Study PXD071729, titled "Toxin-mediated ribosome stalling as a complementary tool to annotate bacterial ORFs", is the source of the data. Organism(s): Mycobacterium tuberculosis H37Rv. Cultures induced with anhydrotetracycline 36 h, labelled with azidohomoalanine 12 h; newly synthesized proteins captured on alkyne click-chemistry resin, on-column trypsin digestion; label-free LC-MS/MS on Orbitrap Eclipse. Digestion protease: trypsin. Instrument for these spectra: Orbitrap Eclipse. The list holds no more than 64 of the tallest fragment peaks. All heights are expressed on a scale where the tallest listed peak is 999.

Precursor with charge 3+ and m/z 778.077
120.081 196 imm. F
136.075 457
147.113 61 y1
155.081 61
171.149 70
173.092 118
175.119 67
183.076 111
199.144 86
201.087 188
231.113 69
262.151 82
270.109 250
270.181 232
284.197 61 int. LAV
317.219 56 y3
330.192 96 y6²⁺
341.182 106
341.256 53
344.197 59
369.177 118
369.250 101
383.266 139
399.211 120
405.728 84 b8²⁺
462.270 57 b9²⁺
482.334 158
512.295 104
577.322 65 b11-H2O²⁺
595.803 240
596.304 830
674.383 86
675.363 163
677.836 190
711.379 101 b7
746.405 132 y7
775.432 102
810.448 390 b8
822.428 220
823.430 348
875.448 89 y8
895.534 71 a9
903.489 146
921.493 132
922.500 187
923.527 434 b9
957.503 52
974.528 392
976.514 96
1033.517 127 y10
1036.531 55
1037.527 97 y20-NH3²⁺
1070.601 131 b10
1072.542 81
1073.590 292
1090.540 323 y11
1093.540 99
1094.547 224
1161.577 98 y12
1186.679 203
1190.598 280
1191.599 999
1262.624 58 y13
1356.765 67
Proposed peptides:
1) LGARPSEVIFTAGGTESDNLAVK, secure
Formula: C101H166N28O35
Calculated mass: 2331.2070 Da
Explained intensity: 25%
Bonds covered: 12 of 22
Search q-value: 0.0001
From protein: IscS-like cysteine desulfurase (iscS, P9WQ71)
Position in protein: 55-77
Organism: Mycobacterium tuberculosis
Probably co-isolated: VVAVLVAQTGLSELR, 2+, precursor 777.97. Ions: 175.12 y1, 199.14 b2, 270.18 b3, 369.25 b4, 482.33 b5, 674.38 y6, 775.43 y7, 903.49 y8, 974.53 y9, 1073.59 y10, 1186.68 y11